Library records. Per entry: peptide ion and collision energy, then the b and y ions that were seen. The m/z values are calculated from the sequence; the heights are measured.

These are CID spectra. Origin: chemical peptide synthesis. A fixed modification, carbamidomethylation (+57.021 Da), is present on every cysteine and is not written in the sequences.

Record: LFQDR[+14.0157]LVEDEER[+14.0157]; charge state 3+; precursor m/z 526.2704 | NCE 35
[189.135, 200] "y_1"
[261.160, 900] "b_2"
[318.177, 200] "y_2"
[337.685, 100] "b_5^2"
[346.148, 100] "y_5^2"
[389.218, 200] "b_3"
[394.227, 600] "b_6^2"
[395.682, 200] "y_6^2"
[443.761, 1999] "b_7^2"
[447.220, 400] "y_3"
[452.225, 100] "y_7^2"
[504.245, 400] "b_4"
[508.282, 1300] "b_8^2"
[537.283, 200] "y_8^2"
[562.247, 900] "y_4"
[565.796, 200] "b_9^2"
[594.796, 900] "y_9^2"
[630.317, 100] "b_10^2"
[658.826, 9999] "y_10^2"
[674.362, 300] "b_5"
[691.289, 2800] "y_5"
[732.360, 1899] "y_11^2"
[787.446, 500] "b_6"
[790.358, 400] "y_6"
[886.515, 300] "b_7"

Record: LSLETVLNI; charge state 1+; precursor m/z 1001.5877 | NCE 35
[314.207, 300] "b_3"
[359.229, 400] "y_3"
[443.250, 500] "b_4"
[458.297, 200] "y_4"
[544.298, 1200] "b_5"
[559.345, 1500] "y_5"
[643.366, 7900] "b_6"
[688.388, 100] "y_6"
[756.450, 3100] "b_7"
[801.472, 300] "y_7"
[870.493, 9999] "b_8"
[888.504, 1200] "y_8"

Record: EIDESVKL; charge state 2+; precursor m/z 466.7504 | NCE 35
[132.102, 200] "y_1"
[223.652, 100] "y_4^2"
[243.134, 1100] "b_2"
[260.197, 9999] "y_2"
[345.687, 1200] "y_6^2"
[358.161, 200] "b_3"
[359.265, 1600] "y_3"
[401.203, 800] "b_7^2"
[402.229, 200] "y_7^2"
[446.297, 5698] "y_4"
[575.340, 1000] "y_5"
[673.304, 6000] "b_6"
[690.367, 2900] "y_6"
[801.399, 800] "b_7"

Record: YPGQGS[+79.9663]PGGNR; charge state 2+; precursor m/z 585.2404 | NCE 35
[175.119, 700] "y_1"
[261.123, 700] "b_2"
[289.162, 300] "y_2"
[318.145, 400] "b_3"
[334.132, 200] "y_6^2"
[346.183, 500] "y_3"
[403.205, 200] "y_4"
[426.672, 100] "y_8^2"
[446.203, 1999] "b_4"
[455.182, 7001] "y_9^2"
[500.258, 9999] "y_5"
[503.225, 200] "b_5"
[503.709, 5600] "y_10^2"
[667.256, 500] "y_6"
[670.223, 700] "b_6"
[724.277, 1899] "y_7"
[824.297, 1400] "b_8"
[909.357, 1700] "y_9"
[995.362, 900] "b_10"
[1006.410, 100] "y_10"

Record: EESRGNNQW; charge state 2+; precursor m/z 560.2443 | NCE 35
[205.097, 8910] "y_1"
[259.092, 727] "b_2"
[280.127, 182] "b_5^2"
[333.156, 2363] "y_2"
[346.124, 182] "b_3"
[394.170, 1817] "b_7^2"
[431.202, 2546] "y_7^2"
[447.199, 2910] "y_3"
[458.199, 7270] "b_8^2"
[495.723, 1273] "y_8^2"
[502.226, 2910] "b_4"
[618.263, 1273] "y_5"
[673.290, 1999] "b_6"
[774.364, 1455] "y_6"
[787.333, 2546] "b_7"
[861.396, 2910] "y_7"
[915.391, 9999] "b_8"

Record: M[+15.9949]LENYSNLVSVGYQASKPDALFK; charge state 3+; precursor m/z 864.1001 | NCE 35
[261.127, 300] "b_2"
[294.181, 100] "y_2"
[390.169, 700] "b_3"
[407.265, 100] "y_3"
[478.302, 500] "y_4"
[488.777, 200] "y_9^2"
[504.212, 300] "b_4"
[552.806, 100] "y_10^2"
[593.329, 100] "y_5"
[634.338, 200] "y_11^2"
[662.848, 800] "y_12^2"
[667.276, 1100] "b_5"
[690.382, 800] "y_6"
[712.383, 700] "y_13^2"
[754.308, 100] "b_6"
[755.899, 1400] "y_14^2"
[805.433, 2600] "y_15^2"
[818.477, 900] "y_7"
[905.509, 400] "y_8"
[918.996, 1200] "y_17^2"
[950.959, 200] "b_17^2"
[962.512, 8598] "y_18^2"
[976.546, 300] "y_9"
[981.435, 400] "b_8"
[999.485, 500] "b_18^2"
[1044.044, 4499] "y_19^2"
[1080.503, 400] "b_9"
[1092.518, 800] "b_20^2"
[1101.066, 8900] "y_20^2"
[1104.605, 300] "y_10"
[1149.060, 200] "b_21^2"
[1165.587, 9999] "y_21^2"
[1167.535, 200] "b_10"
[1222.129, 300] "y_22^2"
[1222.594, 700] "b_22^2"
[1266.604, 100] "b_11"
[1267.668, 200] "y_11"
[1324.690, 400] "y_12"
[1510.790, 200] "y_14"

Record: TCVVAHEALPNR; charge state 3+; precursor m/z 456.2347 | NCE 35
[175.119, 300] "y_1"
[193.611, 300] "y_3^2"
[262.086, 1899] "b_2"
[334.663, 600] "b_6^2"
[350.193, 100] "y_6^2"
[361.154, 500] "b_3"
[386.215, 2600] "y_3"
[399.184, 700] "b_7^2"
[418.722, 800] "y_7^2"
[434.703, 1400] "b_8^2"
[460.222, 200] "b_4"
[491.245, 800] "b_9^2"
[499.299, 600] "y_4"
[503.775, 3200] "y_9^2"
[531.260, 200] "b_5"
[553.309, 9999] "y_10^2"
[570.336, 1000] "y_5"
[596.793, 200] "b_11^2"
[633.325, 3899] "y_11^2"
[668.318, 200] "b_6"
[699.378, 700] "y_6"
[868.398, 300] "b_8"

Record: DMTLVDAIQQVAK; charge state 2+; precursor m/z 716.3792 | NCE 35
[218.150, 700] "y_2"
[247.075, 200] "b_2"
[317.218, 800] "y_3"
[348.122, 1000] "b_3"
[445.277, 3000] "y_4"
[461.206, 1700] "b_4"
[486.280, 100] "y_9^2"
[542.822, 1300] "y_10^2"
[560.275, 3798] "b_5"
[573.336, 4499] "y_5"
[593.346, 1400] "y_11^2"
[658.866, 200] "y_12^2"
[675.302, 1200] "b_6"
[686.420, 2600] "y_6"
[746.339, 1400] "b_7"
[757.457, 2099] "y_7"
[859.423, 4099] "b_8"
[872.484, 9999] "y_8"
[971.552, 6401] "y_9"
[987.482, 1899] "b_9"
[1084.636, 1400] "y_10"
[1115.540, 1200] "b_10"
[1185.684, 600] "y_11"
[1214.609, 3200] "b_11"
[1285.646, 3300] "b_12"

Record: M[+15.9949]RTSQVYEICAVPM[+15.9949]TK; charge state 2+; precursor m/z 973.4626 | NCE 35
[492.249, 3872] "y_4"
[719.350, 323] "b_6"
[822.385, 968] "y_7"
[882.414, 323] "b_7"
[900.410, 645] "b_15^2"
[935.469, 968] "y_8"
[1011.456, 645] "b_8"
[1064.511, 323] "y_9"
[1124.541, 645] "b_9"
[1355.608, 645] "b_11"
[1454.702, 9999] "y_12"

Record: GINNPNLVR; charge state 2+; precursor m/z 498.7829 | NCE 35
[171.113, 700] "b_2"
[175.119, 2600] "y_1"
[274.187, 4099] "y_2"
[285.156, 1000] "b_3"
[299.687, 600] "y_5^2"
[356.709, 200] "y_6^2"
[387.271, 700] "y_3"
[399.199, 3000] "b_4"
[413.730, 6601] "y_7^2"
[470.272, 800] "y_8^2"
[598.367, 9999] "y_5"
[610.294, 400] "b_6"
[712.410, 3100] "y_6"
[723.378, 700] "b_7"
[822.447, 2400] "b_8"
[826.453, 3501] "y_7"

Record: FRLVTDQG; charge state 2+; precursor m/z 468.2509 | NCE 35
[204.098, 900] "y_2"
[304.177, 1000] "b_2"
[319.125, 600] "y_3"
[366.706, 1700] "b_6^2"
[394.717, 100] "y_7^2"
[417.261, 1100] "b_3"
[420.173, 2800] "y_4"
[430.735, 9999] "b_7^2"
[516.329, 6298] "b_4"
[519.241, 200] "y_5"
[617.377, 2300] "b_5"
[632.325, 900] "y_6"
[732.404, 2400] "b_6"

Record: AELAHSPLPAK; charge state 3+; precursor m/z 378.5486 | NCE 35
[201.087, 3501] "b_2"
[263.173, 200] "y_5^2"
[305.153, 300] "b_6^2"
[306.689, 300] "y_6^2"
[314.171, 300] "b_3"
[315.203, 600] "y_3"
[410.737, 1400] "y_8^2"
[458.748, 4099] "b_9^2"
[467.279, 9999] "y_9^2"
[525.340, 400] "y_5"
[531.801, 1200] "y_10^2"
[612.372, 200] "y_6"